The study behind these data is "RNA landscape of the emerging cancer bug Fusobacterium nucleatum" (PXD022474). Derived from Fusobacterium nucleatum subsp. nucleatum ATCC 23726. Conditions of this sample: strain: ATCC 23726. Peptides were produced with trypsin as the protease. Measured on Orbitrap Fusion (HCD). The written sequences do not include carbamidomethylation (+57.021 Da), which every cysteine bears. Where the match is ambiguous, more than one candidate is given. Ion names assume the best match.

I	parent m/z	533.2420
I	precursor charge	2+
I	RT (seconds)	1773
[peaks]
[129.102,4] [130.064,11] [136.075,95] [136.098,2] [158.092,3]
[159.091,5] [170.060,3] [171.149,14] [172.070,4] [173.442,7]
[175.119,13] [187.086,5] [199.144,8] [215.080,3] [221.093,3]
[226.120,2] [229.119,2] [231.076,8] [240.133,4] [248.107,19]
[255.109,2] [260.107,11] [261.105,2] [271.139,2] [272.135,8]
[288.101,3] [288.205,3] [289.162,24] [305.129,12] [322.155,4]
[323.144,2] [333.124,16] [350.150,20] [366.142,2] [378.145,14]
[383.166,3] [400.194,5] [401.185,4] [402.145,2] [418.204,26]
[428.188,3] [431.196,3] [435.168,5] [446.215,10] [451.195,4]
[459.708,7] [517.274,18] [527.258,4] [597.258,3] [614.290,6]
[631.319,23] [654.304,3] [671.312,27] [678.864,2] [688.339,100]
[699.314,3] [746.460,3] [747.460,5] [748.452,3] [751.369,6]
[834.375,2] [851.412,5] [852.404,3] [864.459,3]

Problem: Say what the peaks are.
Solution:
ion	m/z
y1 +R	175.119
y2 +N	289.162
y3 +E	418.204
y4 +V	517.274
y5 +N	631.319
y6 +G	688.339
y7 +Y	851.412
b1 +(fo)-W	215.080
b2 +Y	378.145
b3 +G	435.168
y1-NH3	158.092
y2-NH3	272.135
y3-H2O	400.194
y3-NH3	401.185
y5-NH3	614.290
y6-NH3	671.312
y7-NH3	834.375
a1	187.086
a2	350.150
internal GN	172.070
internal YG	221.093
internal VE	229.119
internal GNV	271.139
Y immonium	136.075
W immonium	159.091

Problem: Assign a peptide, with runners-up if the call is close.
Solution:
- (fo)-WYGNVENR (fairly high, 90%)

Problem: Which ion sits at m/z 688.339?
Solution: That peak, m/z 688.339, is y6: the last 6 residues (GNVENR), charge 1+.

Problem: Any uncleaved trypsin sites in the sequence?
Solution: Missed cleavages: none.